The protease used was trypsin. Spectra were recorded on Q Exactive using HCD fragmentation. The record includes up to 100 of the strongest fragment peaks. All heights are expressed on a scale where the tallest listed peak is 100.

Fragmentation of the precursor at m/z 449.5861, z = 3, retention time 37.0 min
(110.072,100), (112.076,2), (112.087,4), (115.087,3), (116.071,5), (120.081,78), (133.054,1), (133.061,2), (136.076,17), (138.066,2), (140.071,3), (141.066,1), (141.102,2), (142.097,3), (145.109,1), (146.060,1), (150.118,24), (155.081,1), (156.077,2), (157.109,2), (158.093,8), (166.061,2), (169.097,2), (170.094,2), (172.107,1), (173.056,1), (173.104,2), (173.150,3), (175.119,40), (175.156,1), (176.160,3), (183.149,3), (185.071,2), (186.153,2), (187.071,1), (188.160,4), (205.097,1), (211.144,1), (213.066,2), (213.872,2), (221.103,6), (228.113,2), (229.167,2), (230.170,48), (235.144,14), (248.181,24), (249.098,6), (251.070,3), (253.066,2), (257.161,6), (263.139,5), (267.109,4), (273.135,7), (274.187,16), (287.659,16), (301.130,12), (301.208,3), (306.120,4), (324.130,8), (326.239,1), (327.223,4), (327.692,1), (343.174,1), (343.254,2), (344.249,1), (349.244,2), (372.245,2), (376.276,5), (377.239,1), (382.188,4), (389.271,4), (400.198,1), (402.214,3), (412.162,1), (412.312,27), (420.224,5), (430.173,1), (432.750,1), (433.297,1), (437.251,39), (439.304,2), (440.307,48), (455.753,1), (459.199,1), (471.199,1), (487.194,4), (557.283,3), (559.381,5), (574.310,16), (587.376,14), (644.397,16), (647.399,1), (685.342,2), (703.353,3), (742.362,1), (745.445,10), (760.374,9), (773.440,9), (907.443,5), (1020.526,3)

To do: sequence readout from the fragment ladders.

A precursor at m/z 449.5861 with charge 3+ means a neutral mass of 1345.736 Da.

y ions: C-terminus first, starting mass water plus a proton (19.018):
y1 175.119: +156.101 = R
y2 274.187: +99.068 = V
y3 437.251: +163.064 = Y
y4 574.310: +137.059 = H
y5 703.353: +129.043 = E
y6 760.374: +57.021 = G
y7 907.443: +147.069 = F
y8 1020.526: +113.083 = L/I
Gap between the last y ion and the whole peptide (MH+): 326.22 = P with the terminal +229.16

b-ion series, N-terminus onward, starting at 1.007 (a proton):
b1 327.223: +326.216 = P with the terminal +229.16
b2 440.307: +113.084 = L/I
b3 587.376: +147.069 = F
b4 644.397: +57.021 = G
b5 773.440: +129.043 = E

matched_peptide = [TMT6plex]-PLFGEHYVR; calculated_mass = 1345.735 Da. The steps do not tell L from I, so the letters chosen there are not shown by the ladders.

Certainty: secure, 99%
Peak labels:
110.072 → imm. H
112.087 → imm. R-NH3
120.081 → imm. F
136.076 → imm. Y
157.109 → y1-H2O
158.093 → y1-NH3
175.119 → y1
187.071 → int. GE
205.097 → int. FG
230.170 → intact tag
235.144 → int. YV-CO
249.098 → int. EH-H2O
257.161 → y2-NH3
263.139 → int. YV
267.109 → int. EH
273.135 → int. HY-CO
274.187 → y2
287.659 → y4 2+
301.130 → int. HY
306.120 → int. GEH-H2O
324.130 → int. GEH
327.223 → b1
343.174 → y5-H2O 2+
400.198 → int. HYV
412.162 → int. EHY-H2O
412.312 → a2
420.224 → y3-NH3
430.173 → int. EHY
437.251 → y3
440.307 → b2
455.753 → b6 2+
471.199 → int. FGEH
487.194 → int. GEHY
557.283 → y4-NH3
559.381 → a3
574.310 → y4
587.376 → b3
644.397 → b4
685.342 → y5-H2O
703.353 → y5
742.362 → y6-H2O
745.445 → a5
760.374 → y6
773.440 → b5
907.443 → y7
1020.526 → y8